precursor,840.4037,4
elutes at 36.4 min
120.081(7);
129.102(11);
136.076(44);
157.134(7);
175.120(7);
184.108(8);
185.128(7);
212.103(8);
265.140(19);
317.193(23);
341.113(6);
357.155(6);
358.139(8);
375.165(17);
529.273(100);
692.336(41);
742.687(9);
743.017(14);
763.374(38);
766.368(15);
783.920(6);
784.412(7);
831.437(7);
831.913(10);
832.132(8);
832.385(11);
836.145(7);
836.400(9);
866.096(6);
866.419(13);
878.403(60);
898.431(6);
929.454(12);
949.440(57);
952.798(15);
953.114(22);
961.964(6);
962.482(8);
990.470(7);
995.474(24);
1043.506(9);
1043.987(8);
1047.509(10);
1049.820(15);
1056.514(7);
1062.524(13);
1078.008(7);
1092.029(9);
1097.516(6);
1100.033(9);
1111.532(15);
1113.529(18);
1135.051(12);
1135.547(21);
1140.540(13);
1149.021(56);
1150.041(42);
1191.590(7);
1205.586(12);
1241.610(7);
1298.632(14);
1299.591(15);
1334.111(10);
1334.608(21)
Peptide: NPYQAMAVYDRLRDGYPGSAALADAYPDAAR (strong)
Molecular formula: C147H220N42O47S
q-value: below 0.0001
Protein match: Uncharacterized protein (Amuc_1473, B2UL22)
Residues: 173-203
Organism: Akkermansia muciniphila
Measured neutral mass: 3357.586 Da
Peak assignments: y_1 (175.12) | y_3 (317.19) | y_5 (529.27) | y_5++ (265.14) | y_6 (692.34) | y_7 (763.37) | y_8 (878.40) | y_9 (949.44) | y_10 (1062.52) | y_27+++ (952.80) | y_28+++ (995.47) | b_2 (212.10) | b_3 (375.17) | b_19++ (1078.01) | b_20++ (1113.53) | b_20+++ (742.69) | b_21+++ (766.37) | b_22++ (1205.59) | b_24++ (1298.63) | b_3-H2O (357.16) | b_3-NH3 (358.14) | b_21-NH3++ (1140.54) | a_2 (184.11) | precursor-NH3++++ (836.15) | int AL-CO (157.13) | int AL (185.13) | Imm-Y (136.08) | b_20+++ iso1 (743.02) | precursor-NH3++++ iso1 (836.40)

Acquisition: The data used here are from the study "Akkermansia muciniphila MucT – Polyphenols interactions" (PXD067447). Taxon: Akkermansia muciniphila ATCC BAA-835. Sample details: strain: MucT (ATCC BAA-835); material: cells; medium: basal medium; treatment: vehicle control; time: 12 h. Protease for the digest: trypsin. Setup: Orbitrap Exploris 480, HCD.